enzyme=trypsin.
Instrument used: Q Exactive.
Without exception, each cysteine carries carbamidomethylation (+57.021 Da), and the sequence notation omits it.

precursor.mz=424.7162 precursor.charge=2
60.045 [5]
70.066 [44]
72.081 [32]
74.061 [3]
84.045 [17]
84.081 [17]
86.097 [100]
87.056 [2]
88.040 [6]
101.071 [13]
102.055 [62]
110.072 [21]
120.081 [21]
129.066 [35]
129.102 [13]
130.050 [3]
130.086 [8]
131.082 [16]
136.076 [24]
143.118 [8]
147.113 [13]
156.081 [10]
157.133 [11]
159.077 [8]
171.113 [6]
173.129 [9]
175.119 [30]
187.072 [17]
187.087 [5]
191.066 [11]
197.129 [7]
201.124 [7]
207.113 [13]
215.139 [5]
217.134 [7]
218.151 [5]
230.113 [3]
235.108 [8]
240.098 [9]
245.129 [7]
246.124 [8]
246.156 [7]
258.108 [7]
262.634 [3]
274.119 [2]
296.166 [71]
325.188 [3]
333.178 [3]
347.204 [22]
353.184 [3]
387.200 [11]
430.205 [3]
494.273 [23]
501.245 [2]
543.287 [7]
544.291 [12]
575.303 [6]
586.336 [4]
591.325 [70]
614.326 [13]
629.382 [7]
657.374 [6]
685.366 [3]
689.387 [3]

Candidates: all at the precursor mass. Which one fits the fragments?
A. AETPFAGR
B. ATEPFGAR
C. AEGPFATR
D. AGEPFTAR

D, which is AGEPFTAR. Count the b and y ions that match: 1 for A, 2 for B, 6 for C and 8 for D.

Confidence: almost certain
Ions assigned: 296.166 (y5^2); 591.325 (y5); 102.055 (imm E); 70.066 (imm P); 129.066 (b2); 175.119 (y1); 494.273 (y4); 347.204 (y3); 120.081 (imm F); 84.045 (imm E-H2O); 101.071 (a2); 240.098 (b3-H2O); 246.156 (y2); 258.108 (b3); 74.061 (imm T); 230.113 (a3)